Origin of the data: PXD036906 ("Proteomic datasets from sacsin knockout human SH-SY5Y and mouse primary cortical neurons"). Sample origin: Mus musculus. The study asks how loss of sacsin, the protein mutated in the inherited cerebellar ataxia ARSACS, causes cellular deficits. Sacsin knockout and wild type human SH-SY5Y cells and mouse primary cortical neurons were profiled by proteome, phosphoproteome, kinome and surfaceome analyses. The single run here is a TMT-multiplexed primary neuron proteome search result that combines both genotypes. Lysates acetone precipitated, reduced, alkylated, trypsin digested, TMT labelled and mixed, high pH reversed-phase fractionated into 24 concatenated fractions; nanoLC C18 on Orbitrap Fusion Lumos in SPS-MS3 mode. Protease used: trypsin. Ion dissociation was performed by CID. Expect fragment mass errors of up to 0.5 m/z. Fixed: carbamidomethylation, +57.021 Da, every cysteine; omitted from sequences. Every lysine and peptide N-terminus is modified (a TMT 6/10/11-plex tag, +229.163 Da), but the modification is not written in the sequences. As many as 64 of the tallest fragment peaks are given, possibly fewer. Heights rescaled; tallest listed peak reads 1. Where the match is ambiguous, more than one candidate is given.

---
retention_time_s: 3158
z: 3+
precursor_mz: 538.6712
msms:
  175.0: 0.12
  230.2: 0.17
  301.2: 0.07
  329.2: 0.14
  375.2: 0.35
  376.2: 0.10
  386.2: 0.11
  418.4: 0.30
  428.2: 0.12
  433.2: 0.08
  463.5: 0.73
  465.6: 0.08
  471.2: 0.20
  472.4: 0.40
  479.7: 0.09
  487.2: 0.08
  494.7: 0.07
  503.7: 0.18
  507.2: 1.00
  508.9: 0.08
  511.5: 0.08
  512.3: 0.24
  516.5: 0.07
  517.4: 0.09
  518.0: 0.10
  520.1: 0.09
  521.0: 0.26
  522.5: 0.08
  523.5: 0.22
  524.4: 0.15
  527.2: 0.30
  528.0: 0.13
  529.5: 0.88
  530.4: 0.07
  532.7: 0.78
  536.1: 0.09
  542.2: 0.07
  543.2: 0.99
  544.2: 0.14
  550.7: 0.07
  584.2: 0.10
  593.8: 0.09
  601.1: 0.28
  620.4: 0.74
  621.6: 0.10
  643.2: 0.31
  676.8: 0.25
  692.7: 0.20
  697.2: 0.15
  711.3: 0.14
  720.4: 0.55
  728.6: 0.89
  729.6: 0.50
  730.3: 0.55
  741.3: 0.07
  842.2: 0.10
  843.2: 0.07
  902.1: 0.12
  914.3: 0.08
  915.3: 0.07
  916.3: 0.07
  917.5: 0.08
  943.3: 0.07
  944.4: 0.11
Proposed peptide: VVDLKPELSR (confidence 0.99)
Mods: only the fixed ones; Error: -0.0 ppm; Intensity explained: 42%; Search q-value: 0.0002; From protein: A-kinase anchor protein 6 (Akap6, Q2VEB4); Residues: 413-422; Order not shown by the fragments: P6-E7
Peaks accounted for: 175.0 -> y1+ | 329.2 -> b1+ | 375.2 -> y3+ | 376.2 -> y3+ isotope | 428.2 -> b2+ | 479.7 -> y6++ | 487.2 -> y4-NH3+ | 507.2 -> b5++ | 532.7 -> prec-H2O+++ | 536.1 -> y7++ | 543.2 -> b3+ | 544.2 -> b3+ isotope | 593.8 -> y8++ | 601.1 -> y5+ | 620.4 -> b7++ | 643.2 -> y9++ | 676.8 -> b8++ | 711.3 -> b9-H2O++ | 720.4 -> b9++